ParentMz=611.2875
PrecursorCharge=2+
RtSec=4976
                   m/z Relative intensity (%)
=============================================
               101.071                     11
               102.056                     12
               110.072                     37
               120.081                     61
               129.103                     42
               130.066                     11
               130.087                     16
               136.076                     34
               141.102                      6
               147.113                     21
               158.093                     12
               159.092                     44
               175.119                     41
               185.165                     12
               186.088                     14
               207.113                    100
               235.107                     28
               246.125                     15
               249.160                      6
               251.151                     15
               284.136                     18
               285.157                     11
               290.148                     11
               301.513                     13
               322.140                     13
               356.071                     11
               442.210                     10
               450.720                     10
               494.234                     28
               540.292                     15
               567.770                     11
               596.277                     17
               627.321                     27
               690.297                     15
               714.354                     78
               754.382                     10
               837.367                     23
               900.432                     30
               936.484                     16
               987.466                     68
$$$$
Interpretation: SFSWSSHLDR
Confidence: 0.99
Modifications: none
Monoisotopic mass: 1220.5574 Da
Precursor mass error: +2.5 ppm
Bond coverage: 8 of 9
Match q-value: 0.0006
Source protein: C2H2-type domain-containing protein (LOC100857850, A0A8V0X523)
Taxon: Gallus gallus
Observed mass: 1220.560 Da
Order not shown by the fragments: H7-L8
What each peak is: 175.119 y1, 290.148 y2, 540.292 y4, 627.321 y5, 714.354 y6, 900.432 y7, 450.720 y7^2, 987.466 y8, 494.234 y8^2, 567.770 y9^2, 235.107 b2, 322.140 b3, 158.093 y1-NH3, 442.210 y7-NH3^2, 207.113 a2, 251.151 internal HL, 110.072 immonium H, 120.081 immonium F, 159.092 immonium W

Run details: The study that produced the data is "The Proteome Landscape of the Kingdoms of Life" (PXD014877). Sample conditions: organism: Gallus gallus; fraction: high-pH fraction 7. The proteins had been digested by trypsin. Mass spectrometer: Q Exactive. Fragmentation method: HCD.